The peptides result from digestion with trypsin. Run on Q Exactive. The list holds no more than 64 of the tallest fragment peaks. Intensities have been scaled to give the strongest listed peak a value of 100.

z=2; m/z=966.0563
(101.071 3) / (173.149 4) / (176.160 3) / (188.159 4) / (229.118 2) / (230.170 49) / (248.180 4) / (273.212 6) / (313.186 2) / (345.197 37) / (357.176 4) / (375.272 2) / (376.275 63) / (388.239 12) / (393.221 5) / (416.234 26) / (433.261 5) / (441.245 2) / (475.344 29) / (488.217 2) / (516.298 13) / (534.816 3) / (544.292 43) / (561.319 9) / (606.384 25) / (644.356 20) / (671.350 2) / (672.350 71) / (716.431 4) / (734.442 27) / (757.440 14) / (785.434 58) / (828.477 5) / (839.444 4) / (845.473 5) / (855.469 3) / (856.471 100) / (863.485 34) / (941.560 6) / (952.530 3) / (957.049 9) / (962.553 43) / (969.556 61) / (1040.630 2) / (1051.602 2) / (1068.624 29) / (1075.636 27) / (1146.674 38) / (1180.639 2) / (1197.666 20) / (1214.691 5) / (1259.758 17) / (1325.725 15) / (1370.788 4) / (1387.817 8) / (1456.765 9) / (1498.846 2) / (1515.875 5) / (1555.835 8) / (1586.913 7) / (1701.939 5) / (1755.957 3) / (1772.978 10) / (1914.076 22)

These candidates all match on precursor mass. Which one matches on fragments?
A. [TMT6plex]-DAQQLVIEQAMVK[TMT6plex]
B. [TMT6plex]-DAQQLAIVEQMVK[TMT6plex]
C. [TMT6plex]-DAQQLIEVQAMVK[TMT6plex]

Answer: B
Tally of matched b and y ions: 16 for A, 24 for B and 16 for C.

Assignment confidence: confident
Matched peaks:
mz,ion
101.071,imm(Q)
229.118,int. VE
230.170,intact tag
313.186,int. QLA
345.197,b(1)+
357.176,int. VEQ
376.275,y(1)+
388.239,a(2)+
416.234,b(2)+
441.245,int. AQQL
475.344,y(2)+
488.217,int. VEQM
516.298,a(3)+
544.292,b(3)+
606.384,y(3)+
644.356,a(4)+
672.350,b(4)+
716.431,y(4)-H2O+
734.442,y(4)+
757.440,a(5)+
785.434,b(5)+
828.477,a(6)+
839.444,b(6)-NH3+
845.473,y(5)-H2O+
856.471,b(6)+
863.485,y(5)+
941.560,a(7)+
952.530,b(7)-NH3+
957.049,prec-H2O++
962.553,y(6)+
969.556,b(7)+
1040.630,a(8)+
1051.602,b(8)-NH3+
1068.624,b(8)+
1075.636,y(7)+
1146.674,y(8)+
1180.639,b(9)-NH3+
1197.666,b(9)+
1259.758,y(9)+
1325.725,b(10)+
1370.788,y(10)-NH3+
1387.817,y(10)+
1456.765,b(11)+
1498.846,y(11)-NH3+
1515.875,y(11)+
1555.835,b(12)+
1586.913,y(12)+